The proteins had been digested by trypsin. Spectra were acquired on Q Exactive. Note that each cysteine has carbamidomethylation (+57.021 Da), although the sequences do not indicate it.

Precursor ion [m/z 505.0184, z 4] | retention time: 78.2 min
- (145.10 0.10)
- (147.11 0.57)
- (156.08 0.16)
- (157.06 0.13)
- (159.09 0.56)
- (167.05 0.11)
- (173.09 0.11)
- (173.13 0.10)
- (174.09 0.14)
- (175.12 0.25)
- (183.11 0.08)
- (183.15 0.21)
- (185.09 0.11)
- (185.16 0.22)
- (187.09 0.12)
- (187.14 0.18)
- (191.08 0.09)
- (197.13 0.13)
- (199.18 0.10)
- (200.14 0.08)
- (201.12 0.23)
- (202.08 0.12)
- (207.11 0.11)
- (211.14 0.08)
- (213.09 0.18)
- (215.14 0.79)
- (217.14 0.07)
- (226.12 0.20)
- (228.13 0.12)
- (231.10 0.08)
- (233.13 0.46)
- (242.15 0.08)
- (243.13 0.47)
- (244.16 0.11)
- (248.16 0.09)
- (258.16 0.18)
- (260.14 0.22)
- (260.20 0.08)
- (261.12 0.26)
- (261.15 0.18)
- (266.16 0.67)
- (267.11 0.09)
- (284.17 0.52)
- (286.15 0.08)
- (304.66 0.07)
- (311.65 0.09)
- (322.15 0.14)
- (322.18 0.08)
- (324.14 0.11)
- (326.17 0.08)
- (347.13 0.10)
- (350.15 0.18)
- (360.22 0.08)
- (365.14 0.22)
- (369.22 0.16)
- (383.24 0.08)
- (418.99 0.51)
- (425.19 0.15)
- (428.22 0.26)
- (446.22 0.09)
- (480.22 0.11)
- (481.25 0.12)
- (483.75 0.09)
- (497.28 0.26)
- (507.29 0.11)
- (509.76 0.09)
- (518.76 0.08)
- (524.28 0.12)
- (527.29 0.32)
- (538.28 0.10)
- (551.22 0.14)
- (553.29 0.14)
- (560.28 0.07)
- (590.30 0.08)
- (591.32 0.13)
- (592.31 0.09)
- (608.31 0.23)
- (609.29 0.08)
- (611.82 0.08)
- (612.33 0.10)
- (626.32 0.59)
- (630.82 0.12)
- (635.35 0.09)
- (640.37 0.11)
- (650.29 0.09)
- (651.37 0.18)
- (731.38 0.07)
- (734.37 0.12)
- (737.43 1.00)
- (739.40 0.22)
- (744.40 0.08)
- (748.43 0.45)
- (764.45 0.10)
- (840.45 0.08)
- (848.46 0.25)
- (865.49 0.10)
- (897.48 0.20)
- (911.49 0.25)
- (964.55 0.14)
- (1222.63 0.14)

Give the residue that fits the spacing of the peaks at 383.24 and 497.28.
The residue matching the gap of 114.04 is asparagine (N), residue mass 114.04.

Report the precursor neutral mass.
2016.044 Da, found by subtracting 1.00728 from the m/z and multiplying the difference by 4.

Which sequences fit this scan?
IETWHKPDLGTIENVHK
Reliability: very high

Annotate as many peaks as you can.
147.11 y(1)
159.09 imm. W
215.14 a(2)
243.13 b(2)
266.16 y(2)-H2O
284.17 y(2)
304.66 y(5)-H2O²⁺
326.17 b(3)-H2O
383.24 y(3)
425.19 TWH internal
480.22 ENVH internal
497.28 y(4)
553.29 TWHK internal
592.31 y(15)³⁺
608.31 y(5)-H2O
609.29 y(5)-NH3
611.82 y(11)²⁺
612.33 y(11)²⁺+i
626.32 y(5)
630.82 b(11)-H2O²⁺
739.40 y(6)
744.40 y(13)²⁺
840.45 y(7)
897.48 y(8)
1222.63 y(11)

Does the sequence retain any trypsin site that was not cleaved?
It has none.